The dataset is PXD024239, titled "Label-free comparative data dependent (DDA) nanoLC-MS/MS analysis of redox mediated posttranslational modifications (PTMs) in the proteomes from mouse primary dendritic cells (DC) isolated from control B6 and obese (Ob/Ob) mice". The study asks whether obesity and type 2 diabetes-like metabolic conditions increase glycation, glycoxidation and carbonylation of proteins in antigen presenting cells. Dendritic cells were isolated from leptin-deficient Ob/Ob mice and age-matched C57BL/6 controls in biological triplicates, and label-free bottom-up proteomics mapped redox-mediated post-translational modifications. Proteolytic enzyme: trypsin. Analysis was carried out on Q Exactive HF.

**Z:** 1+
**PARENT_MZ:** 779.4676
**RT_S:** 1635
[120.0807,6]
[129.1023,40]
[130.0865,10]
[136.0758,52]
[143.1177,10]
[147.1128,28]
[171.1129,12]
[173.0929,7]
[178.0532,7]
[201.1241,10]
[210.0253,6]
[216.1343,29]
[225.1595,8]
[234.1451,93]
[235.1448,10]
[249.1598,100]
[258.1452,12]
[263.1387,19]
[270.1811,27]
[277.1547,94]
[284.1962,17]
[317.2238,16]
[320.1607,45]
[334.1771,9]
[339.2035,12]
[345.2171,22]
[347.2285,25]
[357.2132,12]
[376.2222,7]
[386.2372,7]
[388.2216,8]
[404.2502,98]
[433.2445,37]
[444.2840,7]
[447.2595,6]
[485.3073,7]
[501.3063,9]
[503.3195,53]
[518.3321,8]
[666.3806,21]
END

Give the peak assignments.
  129.1023 y1-H2O
  136.0758 immonium Y
  143.1177 int GL-CO
  147.1128 y1
  171.1129 int GL
  201.1241 int LS
  216.1343 y2-H2O
  234.1451 y2
  235.1448 int YV-CO
  249.1598 a2
  258.1452 int GLS
  263.1387 int YV
  270.1811 int VGL
  277.1547 b2
  320.1607 int YVG
  347.2285 y3
  357.2132 int VGLS
  376.2222 b3
  386.2372 y4-H2O
  404.2502 y4
  433.2445 b4
  485.3073 y5-H2O
  503.3195 y5
  666.3806 y6

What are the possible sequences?
IYVGLSK
Confidence: almost certain, 99%
Alternatives: nothing close